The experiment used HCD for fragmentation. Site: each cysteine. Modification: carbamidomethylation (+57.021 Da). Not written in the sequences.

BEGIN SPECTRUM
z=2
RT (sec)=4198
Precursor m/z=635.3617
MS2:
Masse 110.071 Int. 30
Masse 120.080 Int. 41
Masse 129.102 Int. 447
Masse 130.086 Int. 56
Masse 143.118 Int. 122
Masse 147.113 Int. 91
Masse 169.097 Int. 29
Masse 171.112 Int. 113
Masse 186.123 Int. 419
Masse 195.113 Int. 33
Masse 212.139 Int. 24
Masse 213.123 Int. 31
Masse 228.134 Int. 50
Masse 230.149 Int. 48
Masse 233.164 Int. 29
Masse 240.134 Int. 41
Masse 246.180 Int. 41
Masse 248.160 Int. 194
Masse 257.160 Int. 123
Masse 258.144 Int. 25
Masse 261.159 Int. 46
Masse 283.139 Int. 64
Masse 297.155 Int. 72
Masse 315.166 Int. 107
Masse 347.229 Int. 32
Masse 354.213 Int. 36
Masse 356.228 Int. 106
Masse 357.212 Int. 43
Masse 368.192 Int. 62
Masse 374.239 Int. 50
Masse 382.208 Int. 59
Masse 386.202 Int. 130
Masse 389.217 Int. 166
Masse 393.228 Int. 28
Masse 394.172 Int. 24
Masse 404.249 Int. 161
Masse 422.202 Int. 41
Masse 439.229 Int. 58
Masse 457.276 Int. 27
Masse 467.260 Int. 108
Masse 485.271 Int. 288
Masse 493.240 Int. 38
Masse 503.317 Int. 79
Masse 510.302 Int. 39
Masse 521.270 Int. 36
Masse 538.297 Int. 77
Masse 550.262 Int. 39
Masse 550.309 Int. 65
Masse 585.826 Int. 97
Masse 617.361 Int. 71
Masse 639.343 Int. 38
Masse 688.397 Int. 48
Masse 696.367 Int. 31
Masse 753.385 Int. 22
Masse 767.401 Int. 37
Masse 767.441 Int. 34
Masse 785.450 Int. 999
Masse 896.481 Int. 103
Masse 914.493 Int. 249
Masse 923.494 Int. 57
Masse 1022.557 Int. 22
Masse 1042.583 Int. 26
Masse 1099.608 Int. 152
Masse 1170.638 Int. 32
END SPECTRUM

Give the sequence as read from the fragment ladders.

Charge 2+ and m/z 635.3617 put the neutral mass of the precursor at 1268.709 Da.

The y ladder begins at 19.018 (water plus a proton) and is read from the C-terminus:
y1 147.113: +128.095 = K
y2 248.160: +101.047 = T
y3 347.229: +99.069 = V
y4 404.249: +57.020 = G
y5 503.317: +99.068 = V
y6 617.361: +114.044 = N
y7 688.397: +71.036 = A
y8 785.450: +97.053 = P
y9 914.493: +129.043 = E
y10 1042.583: +128.090 = K
y11 1099.608: +57.025 = G
y12 1170.638: +71.030 = A
Final y -> MH+: 99.08 = V

b ladder as read from the N-terminus, with a proton (1.007) as the base:
b2 171.112: +170.105 = a gap that could be A + V, or G + L/I
b3 228.134: +57.022 = G
b4 356.228: +128.094 = K
b5 485.271: +129.043 = E
b? 767.401: +282.130 = unidentified residues
b? 923.494: +156.093 = a gap that could be R, or G + V
b? 1022.557: +99.063 = V
Between the last b ion and the whole peptide (MH+ - H2O): 229.15 = a gap that could be K + T

Matched to VAGKEPANVGVTK, 1268.709 Da calc.

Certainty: very high, 99%
Peak labels: y1 +K 147.11 | y2 +T 248.16 | y3 +V 347.23 | y4 +G 404.25 | y5 +V 503.32 | y6 +N 617.36 | y7 +A 688.40 | y8 +P 785.45 | y8++ 393.23 | y9 +E 914.49 | y10 +K 1042.58 | y11 +G 1099.61 | y11++ 550.31 | y12 +A 1170.64 | y12++ 585.83 | b2 +VA 171.11 | b3 +G 228.13 | b4 +K 356.23 | b5 +E 485.27 | b8 +PAN 767.40 | b10 +VG 923.49 | b11 +V 1022.56 | y1-H2O 129.10 | y1-NH3 130.09 | y2-H2O 230.15 | y8-H2O 767.44 | y9-H2O 896.48 | b5-H2O 467.26 | a2 143.12 | a5 457.28 | int. PA 169.10 | int. GK 186.12 | int. KE-H2O 240.13 | int. AGK 257.16 | int. KE 258.14 | int. PAN 283.14 | int. GKE-H2O 297.16 | int. GKE 315.17 | int. VGVT 357.21 | int. PANV 382.21 | int. AGKE 386.20 | int. PANVG 439.23 | int. PANVGV 538.30